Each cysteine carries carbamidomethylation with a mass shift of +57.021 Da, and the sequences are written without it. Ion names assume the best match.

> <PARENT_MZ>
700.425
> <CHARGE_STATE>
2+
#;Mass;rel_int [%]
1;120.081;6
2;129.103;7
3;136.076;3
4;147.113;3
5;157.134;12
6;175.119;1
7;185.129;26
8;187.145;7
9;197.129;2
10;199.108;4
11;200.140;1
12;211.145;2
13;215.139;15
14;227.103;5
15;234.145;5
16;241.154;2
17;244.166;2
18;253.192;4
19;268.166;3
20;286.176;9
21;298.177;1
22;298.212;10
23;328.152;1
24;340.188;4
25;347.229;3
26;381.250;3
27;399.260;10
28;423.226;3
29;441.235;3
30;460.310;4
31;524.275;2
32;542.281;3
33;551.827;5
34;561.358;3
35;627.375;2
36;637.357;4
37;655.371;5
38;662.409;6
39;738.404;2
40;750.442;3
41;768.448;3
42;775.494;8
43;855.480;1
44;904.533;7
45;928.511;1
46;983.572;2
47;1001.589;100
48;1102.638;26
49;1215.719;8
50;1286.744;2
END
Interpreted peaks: 147.113 (y1), 234.145 (y2), 347.229 (y3), 460.310 (y4), 561.358 (y5), 662.409 (y6), 775.494 (y7), 904.533 (y8), 1001.589 (y9), 1102.638 (y10), 551.827 (y10(2+)), 1215.719 (y11), 185.129 (b2), 298.212 (b3), 399.260 (b4), 129.103 (y1-H2O), 983.572 (y9-H2O), 381.250 (b4-H2O), 157.134 (a2), 187.145 (internal IT-CO), 197.129 (internal IT-H2O), 199.108 (internal TP), 215.139 (internal IT), 227.103 (internal PE), 268.166 (internal AIT-H2O), 286.176 (internal AIT), 328.152 (internal TPE), 340.188 (internal PEL), 441.235 (internal ITPE), 542.281 (internal PELTT), 655.371 (internal PELTTL)
Sequences that fit:
1. LAITPELTTLLSK (prob. 99%)
Elemental formula: C64H114N14O20; Explained intensity: 88%; Backbone bonds with an ion: 11 of 12; From protein: Phosphomannomutase (BJF96_g2019, A0AA44WPT9); Species: Verticillium dahliae; Precursor neutral mass: 1398.835 Da; Residues the ladder does not order: L1-A2

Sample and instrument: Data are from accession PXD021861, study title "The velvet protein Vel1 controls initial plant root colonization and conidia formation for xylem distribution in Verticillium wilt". In terms of species, the sample is from Verticillium dahliae JR2. The sample: strain: JR2; material: mycelium; medium: potato dextrose medium; time: 72 h growth; extract: GFP-Trap affinity pull-down. Protease for the digest: trypsin. The measurements were made on Q Exactive HF. The peak lists were processed by MaxQuant, which moves fragments of known charge to their 1+ m/z.